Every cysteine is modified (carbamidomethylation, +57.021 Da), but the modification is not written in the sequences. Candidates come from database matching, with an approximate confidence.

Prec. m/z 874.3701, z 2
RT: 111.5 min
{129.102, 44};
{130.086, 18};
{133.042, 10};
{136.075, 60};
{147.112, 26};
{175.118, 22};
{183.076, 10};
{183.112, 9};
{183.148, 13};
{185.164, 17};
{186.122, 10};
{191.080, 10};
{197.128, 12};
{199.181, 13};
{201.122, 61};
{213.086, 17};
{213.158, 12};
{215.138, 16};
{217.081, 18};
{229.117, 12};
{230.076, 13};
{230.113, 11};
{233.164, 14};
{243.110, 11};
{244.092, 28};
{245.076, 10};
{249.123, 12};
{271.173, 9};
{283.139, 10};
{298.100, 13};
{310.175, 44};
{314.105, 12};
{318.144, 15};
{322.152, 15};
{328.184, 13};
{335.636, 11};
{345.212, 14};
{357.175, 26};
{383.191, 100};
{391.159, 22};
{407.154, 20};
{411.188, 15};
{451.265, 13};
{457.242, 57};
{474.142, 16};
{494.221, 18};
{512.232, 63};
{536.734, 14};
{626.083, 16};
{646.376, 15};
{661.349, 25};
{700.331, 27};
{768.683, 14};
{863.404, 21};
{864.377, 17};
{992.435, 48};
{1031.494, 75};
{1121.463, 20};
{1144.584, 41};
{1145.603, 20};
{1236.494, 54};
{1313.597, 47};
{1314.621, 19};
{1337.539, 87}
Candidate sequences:
1. (pyro)-QADITDEEYNEFYK: 0.99
Mods: cyclisation to pyroglutamate on the N-terminus
Theoretical neutral mass: 1746.7261 Da
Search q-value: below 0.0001
Source protein: HSP90B (MEDL_30224, A0A8S3SEB5)
Protein positions: 12-25
Neutral mass: 1746.726 Da
Peaks accounted for:
mz,ion
383.191,a4
1337.539,y10
512.232,b5
136.075,immonium Y
457.242,y3
1236.494,y9
992.435,y7
129.102,y1-H2O
310.175,y2
700.331,y5
147.112,y1
391.159,internal NEF
863.404,y6
407.154,internal EYN
1121.463,y8
130.086,y1-NH3
494.221,b5-H2O
411.188,b4
298.100,b3
183.076,b2

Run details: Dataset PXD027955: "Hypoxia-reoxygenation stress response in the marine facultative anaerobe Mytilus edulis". The sample originates from Mytilus edulis. Recorded for this sample: material: digestive gland mitochondria; extract: phosphoprotein enrichment; treatment: normoxic control. Protein cleavage by trypsin. Source instrument: Q Exactive.